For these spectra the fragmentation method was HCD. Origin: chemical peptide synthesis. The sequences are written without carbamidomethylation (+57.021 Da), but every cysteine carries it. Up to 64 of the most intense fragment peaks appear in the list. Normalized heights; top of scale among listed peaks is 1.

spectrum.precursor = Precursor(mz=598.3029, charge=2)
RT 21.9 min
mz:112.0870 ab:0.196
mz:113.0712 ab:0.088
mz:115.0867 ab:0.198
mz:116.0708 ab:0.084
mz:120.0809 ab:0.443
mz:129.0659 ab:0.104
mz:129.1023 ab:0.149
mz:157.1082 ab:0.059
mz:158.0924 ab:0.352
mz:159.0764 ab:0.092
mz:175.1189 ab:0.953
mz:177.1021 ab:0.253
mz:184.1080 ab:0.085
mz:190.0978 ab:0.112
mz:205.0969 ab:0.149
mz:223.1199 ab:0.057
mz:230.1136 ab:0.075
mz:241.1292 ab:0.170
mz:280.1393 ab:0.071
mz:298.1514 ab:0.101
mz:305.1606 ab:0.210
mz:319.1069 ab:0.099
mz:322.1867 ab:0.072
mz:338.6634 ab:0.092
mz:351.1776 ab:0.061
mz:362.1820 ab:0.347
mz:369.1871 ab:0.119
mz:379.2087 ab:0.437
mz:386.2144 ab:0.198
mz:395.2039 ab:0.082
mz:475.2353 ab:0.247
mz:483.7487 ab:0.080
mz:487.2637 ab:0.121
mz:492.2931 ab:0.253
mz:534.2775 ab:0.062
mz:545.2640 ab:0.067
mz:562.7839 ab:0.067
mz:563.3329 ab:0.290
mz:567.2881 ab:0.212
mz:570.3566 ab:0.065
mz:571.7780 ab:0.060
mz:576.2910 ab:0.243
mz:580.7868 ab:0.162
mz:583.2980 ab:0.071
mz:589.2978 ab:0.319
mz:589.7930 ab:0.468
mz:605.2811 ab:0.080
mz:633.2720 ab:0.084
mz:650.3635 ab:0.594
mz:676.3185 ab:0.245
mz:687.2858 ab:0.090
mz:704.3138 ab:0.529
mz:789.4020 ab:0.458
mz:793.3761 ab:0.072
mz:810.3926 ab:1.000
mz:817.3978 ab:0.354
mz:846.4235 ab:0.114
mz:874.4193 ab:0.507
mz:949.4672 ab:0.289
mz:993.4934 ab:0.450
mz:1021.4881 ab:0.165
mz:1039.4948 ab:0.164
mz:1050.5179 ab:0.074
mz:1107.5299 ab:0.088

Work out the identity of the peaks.
| m/z | ion |
|---|---|
| 112.0870 | imm R-NH3 |
| 120.0809 | imm F |
| 129.0659 | b2 |
| 157.1082 | y1-H2O |
| 158.0924 | y1-NH3 |
| 159.0764 | internal-GT |
| 175.1189 | y1 |
| 177.1021 | internal-GF-CO |
| 205.0969 | internal-GF |
| 230.1136 | b3 |
| 305.1606 | y2-NH3 |
| 319.1069 | internal-CSA |
| 322.1867 | y2 |
| 362.1820 | y3-NH3 |
| 369.1871 | b4-NH3 |
| 379.2087 | y3 |
| 386.2144 | b4 |
| 475.2353 | y8-NH3^2 |
| 483.7487 | y8^2 |
| 492.2931 | y4 |
| 534.2775 | y9^2 |
| 562.7839 | y10^2 |
| 563.3329 | y5 |
| 589.2978 | parent-H2O^2 |
| 589.7930 | parent-NH3^2 |
| 605.2811 | a6 |
| 633.2720 | b6 |
| 650.3635 | y6 |
| 676.3185 | a7 |
| 687.2858 | b7-NH3 |
| 704.3138 | b7 |
| 789.4020 | a8 |
| 810.3926 | y7 |
| 817.3978 | b8 |
| 846.4235 | a9 |
| 874.4193 | b9 |
| 949.4672 | y8-NH3 |
| 993.4934 | a10 |
| 1021.4881 | b10 |
| 1050.5179 | y9-NH3 |
| 1107.5299 | y10-NH3 |

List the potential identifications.
AGTRCSAIGFR
Est. probability: 99%

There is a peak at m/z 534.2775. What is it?
It is y9^2 at m/z 534.2775: the last 9 residues (TRCSAIGFR), charge 2+.